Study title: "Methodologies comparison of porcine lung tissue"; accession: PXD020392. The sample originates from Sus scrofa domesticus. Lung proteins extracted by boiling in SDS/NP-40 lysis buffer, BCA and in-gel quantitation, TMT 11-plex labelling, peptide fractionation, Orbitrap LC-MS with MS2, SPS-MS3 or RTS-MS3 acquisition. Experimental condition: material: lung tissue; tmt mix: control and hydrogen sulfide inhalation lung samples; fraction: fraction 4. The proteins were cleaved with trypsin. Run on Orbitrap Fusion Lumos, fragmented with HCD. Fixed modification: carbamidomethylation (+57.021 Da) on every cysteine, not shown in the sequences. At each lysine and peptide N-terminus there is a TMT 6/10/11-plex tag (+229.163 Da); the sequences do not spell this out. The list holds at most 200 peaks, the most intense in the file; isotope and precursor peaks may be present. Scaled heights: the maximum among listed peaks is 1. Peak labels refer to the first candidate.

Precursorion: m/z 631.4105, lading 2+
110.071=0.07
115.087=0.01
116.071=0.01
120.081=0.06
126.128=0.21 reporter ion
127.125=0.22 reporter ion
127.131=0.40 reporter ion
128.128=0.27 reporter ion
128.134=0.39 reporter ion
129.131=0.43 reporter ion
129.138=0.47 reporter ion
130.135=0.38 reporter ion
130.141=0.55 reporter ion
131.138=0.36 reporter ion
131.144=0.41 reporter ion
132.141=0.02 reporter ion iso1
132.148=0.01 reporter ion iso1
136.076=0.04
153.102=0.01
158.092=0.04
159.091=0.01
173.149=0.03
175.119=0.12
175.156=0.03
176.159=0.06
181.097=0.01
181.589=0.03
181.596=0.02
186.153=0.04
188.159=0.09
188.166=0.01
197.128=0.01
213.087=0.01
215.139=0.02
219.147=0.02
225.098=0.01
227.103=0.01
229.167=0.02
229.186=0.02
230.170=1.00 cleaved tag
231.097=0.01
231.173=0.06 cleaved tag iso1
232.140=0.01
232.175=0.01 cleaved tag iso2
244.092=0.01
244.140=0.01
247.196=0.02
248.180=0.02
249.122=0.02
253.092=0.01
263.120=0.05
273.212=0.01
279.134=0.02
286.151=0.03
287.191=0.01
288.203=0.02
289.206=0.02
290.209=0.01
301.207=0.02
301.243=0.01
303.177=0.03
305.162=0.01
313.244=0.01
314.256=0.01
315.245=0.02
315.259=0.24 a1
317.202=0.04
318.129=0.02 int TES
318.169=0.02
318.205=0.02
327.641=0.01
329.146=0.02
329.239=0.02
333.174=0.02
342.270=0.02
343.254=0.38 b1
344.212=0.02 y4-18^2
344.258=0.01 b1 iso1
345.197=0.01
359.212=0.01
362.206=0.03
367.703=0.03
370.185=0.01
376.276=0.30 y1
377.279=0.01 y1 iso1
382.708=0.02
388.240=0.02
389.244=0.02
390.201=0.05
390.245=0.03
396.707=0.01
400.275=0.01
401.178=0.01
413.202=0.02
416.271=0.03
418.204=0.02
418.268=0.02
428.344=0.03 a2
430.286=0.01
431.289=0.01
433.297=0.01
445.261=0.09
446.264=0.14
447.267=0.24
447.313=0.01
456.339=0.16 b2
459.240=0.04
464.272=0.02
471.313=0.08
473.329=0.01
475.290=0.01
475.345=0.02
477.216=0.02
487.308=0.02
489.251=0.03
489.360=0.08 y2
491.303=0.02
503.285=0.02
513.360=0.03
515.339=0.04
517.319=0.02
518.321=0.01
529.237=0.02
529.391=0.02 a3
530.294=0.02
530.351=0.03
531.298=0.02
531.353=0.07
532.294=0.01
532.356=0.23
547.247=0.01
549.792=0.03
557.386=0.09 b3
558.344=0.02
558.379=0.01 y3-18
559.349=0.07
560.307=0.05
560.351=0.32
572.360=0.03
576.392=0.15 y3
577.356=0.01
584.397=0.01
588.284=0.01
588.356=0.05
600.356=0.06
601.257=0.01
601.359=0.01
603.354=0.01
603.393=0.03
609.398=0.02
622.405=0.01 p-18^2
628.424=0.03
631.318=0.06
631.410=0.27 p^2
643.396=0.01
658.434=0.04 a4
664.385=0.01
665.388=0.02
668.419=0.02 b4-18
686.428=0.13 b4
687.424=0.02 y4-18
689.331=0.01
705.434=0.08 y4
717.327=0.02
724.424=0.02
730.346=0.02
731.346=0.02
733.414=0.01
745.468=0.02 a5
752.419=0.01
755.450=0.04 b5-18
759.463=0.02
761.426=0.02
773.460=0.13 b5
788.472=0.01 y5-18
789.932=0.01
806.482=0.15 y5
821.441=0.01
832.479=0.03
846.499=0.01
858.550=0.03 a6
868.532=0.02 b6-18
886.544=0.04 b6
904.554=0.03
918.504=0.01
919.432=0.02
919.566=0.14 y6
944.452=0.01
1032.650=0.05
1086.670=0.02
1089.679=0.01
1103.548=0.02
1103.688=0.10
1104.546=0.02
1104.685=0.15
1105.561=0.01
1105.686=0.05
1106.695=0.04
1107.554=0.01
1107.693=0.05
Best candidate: LLTESLK
Certainty: 99%
Modifications: only the fixed ones; Calculated monoisotopic mass: 1260.8059 Da; Error: +0.4 ppm; Share of listed intensity explained: 62%; Bond coverage: 6 of 6; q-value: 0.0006; Residues whose order the peaks leave open: none